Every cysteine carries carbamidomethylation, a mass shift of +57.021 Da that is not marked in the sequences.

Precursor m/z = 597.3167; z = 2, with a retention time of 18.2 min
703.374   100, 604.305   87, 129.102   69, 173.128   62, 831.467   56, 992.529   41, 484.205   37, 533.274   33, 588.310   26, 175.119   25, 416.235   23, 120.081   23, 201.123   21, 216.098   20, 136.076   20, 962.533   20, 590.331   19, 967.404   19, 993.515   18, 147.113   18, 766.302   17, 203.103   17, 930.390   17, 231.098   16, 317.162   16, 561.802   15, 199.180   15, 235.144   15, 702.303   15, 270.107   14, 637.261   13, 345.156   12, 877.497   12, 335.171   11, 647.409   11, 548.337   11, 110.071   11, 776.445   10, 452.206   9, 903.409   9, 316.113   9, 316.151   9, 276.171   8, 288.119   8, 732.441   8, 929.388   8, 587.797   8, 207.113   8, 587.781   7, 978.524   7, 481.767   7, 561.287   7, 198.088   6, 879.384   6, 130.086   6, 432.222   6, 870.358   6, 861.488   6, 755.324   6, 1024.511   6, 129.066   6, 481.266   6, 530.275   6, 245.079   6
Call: AGSFKVATQER
Reliability: 0.99
Mods: none | Molecular formula: C51H84N16O17 | Theoretical neutral mass: 1192.6200 Da | Error: -1.0 ppm | Cleavages seen: 9 of 10 | Observed mass: 1192.619 Da
What each peak is:
| m/z | ion |
|---|---|
| 120.081 | imm(F) |
| 129.066 | b2 |
| 175.119 | y1 |
| 198.088 | b3-H2O |
| 216.098 | b3 |
| 276.171 | internal-FK |
| 345.156 | b4-H2O |
| 416.235 | y7^2 |
| 432.222 | y3 |
| 481.266 | y8-NH3^2 |
| 481.767 | y8-NH3^2 isotope |
| 533.274 | y4 |
| 561.802 | y10^2 |
| 588.310 | precursor-H2O^2 |
| 590.331 | b6 |
| 604.305 | y5 |
| 703.374 | y6 |
| 831.467 | y7 |
| 978.524 | y8 |

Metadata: Recorded for this sample: run type: standard. Method used for fragmentation: HCD. These are synthetic peptides, not a digest.